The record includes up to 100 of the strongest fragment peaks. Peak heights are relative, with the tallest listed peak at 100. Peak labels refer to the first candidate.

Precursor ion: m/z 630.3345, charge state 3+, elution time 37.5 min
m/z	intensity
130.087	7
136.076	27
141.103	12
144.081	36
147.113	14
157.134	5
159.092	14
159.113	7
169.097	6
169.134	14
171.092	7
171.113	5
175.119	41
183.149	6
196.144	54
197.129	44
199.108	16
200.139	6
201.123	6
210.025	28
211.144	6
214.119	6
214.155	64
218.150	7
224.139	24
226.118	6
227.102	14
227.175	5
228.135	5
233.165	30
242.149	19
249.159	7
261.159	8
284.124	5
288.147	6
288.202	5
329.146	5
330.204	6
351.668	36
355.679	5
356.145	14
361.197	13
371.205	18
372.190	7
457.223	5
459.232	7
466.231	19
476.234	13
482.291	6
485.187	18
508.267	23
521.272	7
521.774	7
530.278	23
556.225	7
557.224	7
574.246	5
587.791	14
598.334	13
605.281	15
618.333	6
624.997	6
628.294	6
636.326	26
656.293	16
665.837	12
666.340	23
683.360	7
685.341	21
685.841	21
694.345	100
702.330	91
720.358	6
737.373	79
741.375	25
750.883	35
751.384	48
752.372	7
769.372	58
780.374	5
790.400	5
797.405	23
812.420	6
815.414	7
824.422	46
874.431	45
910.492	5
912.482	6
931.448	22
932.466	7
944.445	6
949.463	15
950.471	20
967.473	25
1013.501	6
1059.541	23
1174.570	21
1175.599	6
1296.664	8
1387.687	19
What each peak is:
mz,ion
175.119,y1
361.197,y2
508.267,y3
636.326,y4
737.373,y5
931.448,y6
466.231,y6++
1059.541,y7
530.278,y7++
1174.570,y8
587.791,y8++
665.837,y10++
1387.687,y11
694.345,y11++
750.883,y12++
824.422,y13++
242.149,b2
457.223,y6-H2O++
521.272,y7-H2O++
685.341,y11-H2O++
685.841,y11-NH3++
815.414,y13-H2O++
224.139,b2-H2O
371.205,b3-H2O
372.190,b3-NH3
598.334,b6-H2O
812.420,b8-H2O
618.333,b11-H2O++
214.155,a2
171.113,internal LG
214.119,internal GGV
228.135,internal LGG
233.165,internal IF-CO
261.159,internal IF
329.146,internal GGVD
159.092,immonium W
521.774,y7-H2O++ isotope
751.384,y12++ isotope
Best match: QIFLGGVDKH(+57.02)TQFWR, fair / QIFLGGVDK(+57.02)HTQFWR, speculative
The peaks do not settle the modification site.
Taxon: Homo sapiens | Precursor neutral mass: 1887.982 Da

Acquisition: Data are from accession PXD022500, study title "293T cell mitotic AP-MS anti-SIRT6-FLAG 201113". Source organism: Homo sapiens. Experimental condition: strain: HEK293T; material: cells; treatment: paclitaxel (mitotic arrest); time: mitosis; medium: DMEM with 10% fetal bovine serum; extract: anti-FLAG immunoprecipitation, in-gel digest. Proteolysis: trypsin. Acquisition details: instrument Q Exactive HF, fragmentation HCD.